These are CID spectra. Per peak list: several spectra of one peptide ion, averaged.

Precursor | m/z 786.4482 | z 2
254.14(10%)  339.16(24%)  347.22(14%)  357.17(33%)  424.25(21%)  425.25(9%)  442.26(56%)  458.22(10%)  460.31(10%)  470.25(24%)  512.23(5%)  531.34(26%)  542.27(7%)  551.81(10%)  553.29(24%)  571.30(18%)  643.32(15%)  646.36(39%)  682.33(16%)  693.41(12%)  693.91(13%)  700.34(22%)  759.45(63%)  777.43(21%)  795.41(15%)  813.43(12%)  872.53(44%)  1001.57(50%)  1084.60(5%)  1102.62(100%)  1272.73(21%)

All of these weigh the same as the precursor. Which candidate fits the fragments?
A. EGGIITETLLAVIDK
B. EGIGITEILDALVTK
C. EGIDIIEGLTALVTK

EGIGITEILDALVTK, choice B. The matched b and y ions number 9 for A, 16 for B and 5 for C.

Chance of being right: 0.99
Peak assignments:
mz,ion
339.16,b4-H2O
347.22,y3
357.17,b4
442.26,a5
460.31,y4
470.25,b5
531.34,y5
551.81,y10++
553.29,b6-H2O
571.30,b6
646.36,y6
682.33,b7-H2O
693.41,y13++
693.91,y13++ 13C
700.34,b7
759.45,y7
777.43,parent-H2O++
795.41,b8-H2O
813.43,b8
872.53,y8
1001.57,y9
1084.60,y10-H2O
1102.62,y10
1272.73,y12